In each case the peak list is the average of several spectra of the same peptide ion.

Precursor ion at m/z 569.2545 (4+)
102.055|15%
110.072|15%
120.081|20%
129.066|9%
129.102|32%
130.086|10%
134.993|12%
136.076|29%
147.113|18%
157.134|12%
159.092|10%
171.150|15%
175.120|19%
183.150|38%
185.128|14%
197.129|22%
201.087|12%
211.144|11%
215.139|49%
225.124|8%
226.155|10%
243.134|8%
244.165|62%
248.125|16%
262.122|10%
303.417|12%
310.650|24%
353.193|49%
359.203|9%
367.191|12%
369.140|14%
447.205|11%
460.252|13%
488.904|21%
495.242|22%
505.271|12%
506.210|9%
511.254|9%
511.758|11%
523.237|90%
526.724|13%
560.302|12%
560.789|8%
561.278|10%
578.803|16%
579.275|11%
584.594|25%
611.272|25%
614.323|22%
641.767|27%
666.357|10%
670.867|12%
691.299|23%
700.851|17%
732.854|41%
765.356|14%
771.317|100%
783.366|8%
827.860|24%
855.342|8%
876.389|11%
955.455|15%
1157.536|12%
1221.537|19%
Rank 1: DRNHPIC(+57.02)VTEWMDEC(+57.02)RR
P(correct): 99%
Theoretical neutral mass: 2272.9888 Da
Bonds covered: 8 of 16
Annotated peaks:
m/z 102.055: imm E
m/z 110.072: imm H
m/z 159.092: imm W
m/z 175.120: y1
m/z 262.122: b4++
m/z 310.650: b5++
m/z 367.191: b6++
m/z 447.205: b7++
m/z 495.242: a4
m/z 505.271: internal RNHP
m/z 506.210: b4-NH3
m/z 523.237: b4
m/z 526.724: y7++
m/z 584.594: y13+++
m/z 641.767: y9++
m/z 691.299: y10++
m/z 771.317: y11++
m/z 827.860: b13++
m/z 876.389: y13++

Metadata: The sample analysed here came from Escherichia coli. Note that fragmentation was by HCD.